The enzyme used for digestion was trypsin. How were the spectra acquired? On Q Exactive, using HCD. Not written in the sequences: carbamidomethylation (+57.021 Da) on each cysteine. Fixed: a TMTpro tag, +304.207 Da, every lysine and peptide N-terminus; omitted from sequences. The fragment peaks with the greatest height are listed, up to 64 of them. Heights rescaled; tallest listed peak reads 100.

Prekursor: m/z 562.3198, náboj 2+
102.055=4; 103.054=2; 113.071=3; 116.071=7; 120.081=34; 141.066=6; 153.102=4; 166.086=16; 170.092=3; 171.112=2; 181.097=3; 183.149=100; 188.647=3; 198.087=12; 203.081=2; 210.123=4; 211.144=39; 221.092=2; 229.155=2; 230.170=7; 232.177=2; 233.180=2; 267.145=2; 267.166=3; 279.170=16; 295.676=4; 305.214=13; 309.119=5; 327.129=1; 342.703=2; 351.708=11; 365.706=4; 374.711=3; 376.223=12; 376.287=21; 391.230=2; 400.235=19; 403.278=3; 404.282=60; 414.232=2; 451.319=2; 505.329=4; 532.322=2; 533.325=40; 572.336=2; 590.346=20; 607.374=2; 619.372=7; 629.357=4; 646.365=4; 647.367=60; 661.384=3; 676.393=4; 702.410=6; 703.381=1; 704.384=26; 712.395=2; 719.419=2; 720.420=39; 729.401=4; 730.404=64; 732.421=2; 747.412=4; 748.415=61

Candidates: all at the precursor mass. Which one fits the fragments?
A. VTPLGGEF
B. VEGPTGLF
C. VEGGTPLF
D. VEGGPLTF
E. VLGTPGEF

Option C: VEGGTPLF.

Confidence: 0.99
Labelled peaks: 102.055 (E immonium); 120.081 (F immonium); 166.086 (y1); 183.149 (int PL-CO); 211.144 (int PL); 279.170 (y2); 305.214 (cleaved tag); 376.223 (y3); 376.287 (a1); 404.282 (b1); 505.329 (a2); 533.325 (b2); 572.336 (b3-H2O); 590.346 (b3); 619.372 (a4); 629.357 (b4-H2O); 647.367 (b4); 720.420 (a5); 730.404 (b5-H2O); 748.415 (b5)